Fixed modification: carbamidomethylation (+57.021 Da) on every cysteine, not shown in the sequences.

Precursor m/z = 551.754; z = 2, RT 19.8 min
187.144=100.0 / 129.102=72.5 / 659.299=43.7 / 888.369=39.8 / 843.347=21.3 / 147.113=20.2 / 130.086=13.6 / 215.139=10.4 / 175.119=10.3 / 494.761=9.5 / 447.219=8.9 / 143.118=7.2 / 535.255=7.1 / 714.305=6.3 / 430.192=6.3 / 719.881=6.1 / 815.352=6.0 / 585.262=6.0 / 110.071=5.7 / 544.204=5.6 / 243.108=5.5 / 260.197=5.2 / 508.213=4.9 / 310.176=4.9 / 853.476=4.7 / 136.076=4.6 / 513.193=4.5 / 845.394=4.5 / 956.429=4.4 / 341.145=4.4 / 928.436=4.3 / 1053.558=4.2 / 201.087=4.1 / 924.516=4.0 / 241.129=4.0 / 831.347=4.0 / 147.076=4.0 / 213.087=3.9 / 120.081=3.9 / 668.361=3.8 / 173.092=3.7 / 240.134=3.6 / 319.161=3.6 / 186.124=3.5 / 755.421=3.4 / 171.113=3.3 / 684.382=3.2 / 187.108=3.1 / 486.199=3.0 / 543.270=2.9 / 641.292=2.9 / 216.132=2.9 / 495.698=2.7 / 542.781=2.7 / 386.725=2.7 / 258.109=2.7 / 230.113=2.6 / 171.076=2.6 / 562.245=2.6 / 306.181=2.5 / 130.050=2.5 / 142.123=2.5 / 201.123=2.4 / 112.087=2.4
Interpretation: TLGGDPDQGDK, probability 99%
Mods: none
Chemical formula: C44H71N13O20
Calculated mass: 1101.4938 Da
Share of listed intensity explained: 62%
Protein: RP1 like 1 (RP1L1, E1BN32)
Observed mass: 1101.493 Da
Peptide ends: one end was not made by the enzyme
Order taken from the database: T1-L2, G4-D5, G9-D10
What each peak is: 129.102 is y1-H2O+ | 130.086 is y1-NH3+ | 143.118 is int(LG-CO) | 147.113 is y1+ | 171.113 is int(LG) | 187.144 is a2+ | 213.087 is int(DP) | 215.139 is b2+ | 319.161 is y3+ | 341.145 is int(PDQ) | 430.192 is y4-NH3+ | 447.219 is y4+ | 513.193 is int(PDQGD) | 562.245 is y5+ | 641.292 is y6-H2O+ | 659.299 is y6+ | 831.347 is y8+ | 888.369 is y9+

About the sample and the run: Sample source (organism): Bos taurus. The sample: material: rod outer segment membranes. The protease here was trypsin. Tandem mass spectra were obtained on Orbitrap Exploris 480 by means of HCD fragmentation.